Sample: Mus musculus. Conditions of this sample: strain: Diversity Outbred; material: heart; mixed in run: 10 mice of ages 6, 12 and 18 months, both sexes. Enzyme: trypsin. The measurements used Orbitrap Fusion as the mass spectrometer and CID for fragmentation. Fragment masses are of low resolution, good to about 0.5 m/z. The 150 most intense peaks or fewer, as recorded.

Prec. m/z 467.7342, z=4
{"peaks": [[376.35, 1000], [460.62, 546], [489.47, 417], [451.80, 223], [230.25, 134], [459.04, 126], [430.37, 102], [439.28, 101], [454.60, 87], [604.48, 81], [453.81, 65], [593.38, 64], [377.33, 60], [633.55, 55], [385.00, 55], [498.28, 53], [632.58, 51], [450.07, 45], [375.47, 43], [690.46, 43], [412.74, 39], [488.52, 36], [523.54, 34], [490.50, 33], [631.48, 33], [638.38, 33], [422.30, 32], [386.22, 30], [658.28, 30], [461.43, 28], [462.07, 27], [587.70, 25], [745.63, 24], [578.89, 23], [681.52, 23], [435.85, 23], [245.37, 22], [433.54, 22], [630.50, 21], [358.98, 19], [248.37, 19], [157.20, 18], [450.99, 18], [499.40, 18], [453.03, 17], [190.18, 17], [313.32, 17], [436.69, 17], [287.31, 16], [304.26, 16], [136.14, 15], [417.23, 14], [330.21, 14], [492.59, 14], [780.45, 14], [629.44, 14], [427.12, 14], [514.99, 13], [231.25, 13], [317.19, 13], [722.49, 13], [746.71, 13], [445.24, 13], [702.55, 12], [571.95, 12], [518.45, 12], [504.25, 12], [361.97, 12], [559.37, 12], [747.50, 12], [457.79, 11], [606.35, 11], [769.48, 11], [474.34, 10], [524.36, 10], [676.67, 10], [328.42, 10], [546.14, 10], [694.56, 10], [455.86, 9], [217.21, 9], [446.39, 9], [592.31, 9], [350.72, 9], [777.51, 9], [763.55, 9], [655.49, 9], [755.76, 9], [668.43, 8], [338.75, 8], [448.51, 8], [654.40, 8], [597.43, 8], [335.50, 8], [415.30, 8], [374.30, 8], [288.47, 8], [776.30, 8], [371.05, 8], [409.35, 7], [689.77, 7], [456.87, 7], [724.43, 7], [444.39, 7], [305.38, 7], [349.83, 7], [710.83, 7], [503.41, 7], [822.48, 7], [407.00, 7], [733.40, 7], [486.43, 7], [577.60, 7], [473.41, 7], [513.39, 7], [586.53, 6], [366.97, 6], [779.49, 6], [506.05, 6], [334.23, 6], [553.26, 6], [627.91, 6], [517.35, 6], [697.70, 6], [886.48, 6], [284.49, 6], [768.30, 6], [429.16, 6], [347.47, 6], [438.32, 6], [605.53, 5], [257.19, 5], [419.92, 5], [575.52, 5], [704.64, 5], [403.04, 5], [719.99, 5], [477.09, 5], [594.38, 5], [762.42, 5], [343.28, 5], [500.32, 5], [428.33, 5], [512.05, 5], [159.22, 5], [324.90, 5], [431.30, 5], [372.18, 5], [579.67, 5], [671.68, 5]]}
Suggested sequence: (+229.16)-LSYTQQM(+15.99)EDLK(+229.16) + a calcium ion in place of two protons (+37.947 Da) (site open)
Probability correct: 90%
Measured neutral mass: 1866.908 Da
Fragment annotation: 376.35 [y1], 489.47 [y2], 430.37 [b2], 604.48 [y3], 593.38 [b3], 377.33 [y1 iso1], 690.46 [b9²⁺], 490.50 [y2 iso1], 638.38 [y8²⁺], 245.37 [y2²⁺], 605.53 [y3 iso1], 594.38 [b3 iso1], 431.30 [b2 iso1]